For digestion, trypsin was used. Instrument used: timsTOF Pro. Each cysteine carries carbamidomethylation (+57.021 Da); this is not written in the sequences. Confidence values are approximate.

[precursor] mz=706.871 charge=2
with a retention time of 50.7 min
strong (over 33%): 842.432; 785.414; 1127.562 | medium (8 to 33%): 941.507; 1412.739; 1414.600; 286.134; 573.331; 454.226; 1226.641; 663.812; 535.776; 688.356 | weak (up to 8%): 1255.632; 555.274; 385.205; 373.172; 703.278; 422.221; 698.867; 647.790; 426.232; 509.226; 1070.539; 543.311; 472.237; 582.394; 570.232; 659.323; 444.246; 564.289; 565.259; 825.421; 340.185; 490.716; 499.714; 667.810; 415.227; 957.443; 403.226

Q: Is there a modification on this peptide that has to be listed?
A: No, none to report.

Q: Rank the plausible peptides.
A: VSVGEVGPDGLVER - very high, 99%

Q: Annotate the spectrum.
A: 373.172 [internal SVGE] | 385.205 [internal VGEV] | 403.226 [y3] | 444.246 [a5] | 454.226 [b5-H2O] | 472.237 [b5] | 535.776 [y10 2+] | 555.274 [y11-H2O 2+] | 564.289 [y11 2+] | 573.331 [y5] | 688.356 [y6] | 785.414 [y7] | 825.421 [y8-NH3] | 842.432 [y8] | 941.507 [y9] | 1070.539 [y10] | 1127.562 [y11] | 1226.641 [y12] | 1412.739 [parent]

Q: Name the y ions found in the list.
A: y3, y5, y6, y7, y8, y9, y10, y11 and y12.

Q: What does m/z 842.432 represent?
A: The ion at m/z 842.432 is y8, corresponding to the last 8 residues (GPDGLVER), charge 1+.

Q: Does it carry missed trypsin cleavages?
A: None present.

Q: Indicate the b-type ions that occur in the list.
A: b5.